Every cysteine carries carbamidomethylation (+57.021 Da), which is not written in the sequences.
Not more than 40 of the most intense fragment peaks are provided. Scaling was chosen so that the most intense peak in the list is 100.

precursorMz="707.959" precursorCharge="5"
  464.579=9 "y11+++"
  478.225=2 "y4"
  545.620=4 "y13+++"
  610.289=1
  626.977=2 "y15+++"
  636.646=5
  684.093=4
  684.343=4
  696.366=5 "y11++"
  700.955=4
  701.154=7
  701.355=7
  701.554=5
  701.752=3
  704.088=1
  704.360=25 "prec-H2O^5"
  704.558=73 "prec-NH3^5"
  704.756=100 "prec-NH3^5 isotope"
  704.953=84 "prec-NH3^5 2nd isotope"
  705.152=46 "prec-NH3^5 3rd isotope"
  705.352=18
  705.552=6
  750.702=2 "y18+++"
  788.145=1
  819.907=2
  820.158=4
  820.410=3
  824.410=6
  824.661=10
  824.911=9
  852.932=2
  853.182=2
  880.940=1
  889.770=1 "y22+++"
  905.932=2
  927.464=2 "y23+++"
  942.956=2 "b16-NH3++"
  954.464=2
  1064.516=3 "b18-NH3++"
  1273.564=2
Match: QIEQEKLASMKKQDEDKDKRDKEEKESSR
Estimated confidence: 90%
Competing matches: n/a
Monoisotopic mass: 3534.7584 Da
Bond coverage: 7 of 28
Protein match: Serine/arginine repetitive matrix protein 1 (SRRM1, Q8IYB3)
Location: 135-163
Taxon: Homo sapiens
Order not fixed by the main ion series: Q1-K6, A8-K11, K12-D14, E15-D16, K17-D18, K19-K25, E26-R29

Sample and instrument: Sample: Homo sapiens. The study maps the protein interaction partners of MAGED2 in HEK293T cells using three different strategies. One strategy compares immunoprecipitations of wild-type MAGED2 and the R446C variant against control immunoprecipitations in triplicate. Recorded for this sample: strain: HEK293T; material: cells. Digestion protease: trypsin. Fragmentation used: HCD.